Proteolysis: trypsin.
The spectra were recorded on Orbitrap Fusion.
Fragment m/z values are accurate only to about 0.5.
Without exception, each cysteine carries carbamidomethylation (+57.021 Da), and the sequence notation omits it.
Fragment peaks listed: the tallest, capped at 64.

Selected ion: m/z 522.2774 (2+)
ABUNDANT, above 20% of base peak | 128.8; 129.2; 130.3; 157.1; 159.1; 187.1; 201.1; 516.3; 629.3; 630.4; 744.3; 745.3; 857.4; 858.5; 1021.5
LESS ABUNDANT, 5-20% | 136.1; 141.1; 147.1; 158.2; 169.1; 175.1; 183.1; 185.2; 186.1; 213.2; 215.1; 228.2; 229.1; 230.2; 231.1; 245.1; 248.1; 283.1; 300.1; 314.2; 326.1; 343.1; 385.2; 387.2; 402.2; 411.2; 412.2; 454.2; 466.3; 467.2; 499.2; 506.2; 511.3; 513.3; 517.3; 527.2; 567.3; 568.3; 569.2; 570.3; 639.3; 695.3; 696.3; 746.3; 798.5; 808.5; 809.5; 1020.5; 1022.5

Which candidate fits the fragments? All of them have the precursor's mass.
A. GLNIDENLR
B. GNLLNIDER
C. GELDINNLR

Option C: GELDINNLR.

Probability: 0.99
What each peak is:
ion	m/z
y(1)-H2O	157.1
a(2)	159.1
b(2)-H2O	169.1
y(1)	175.1
b(2)	187.1
b(3)-NH3	283.1
b(3)	300.1
y(3)-NH3	385.2
a(4)	387.2
y(3)	402.2
y(4)-NH3	499.2
precursor-H2O++	513.3
y(4)	516.3
y(4) isotope	517.3
y(5)	629.3
y(5) isotope	630.4
y(6)	744.3
y(6) isotope	745.3
y(7)	857.4
y(7) isotope	858.5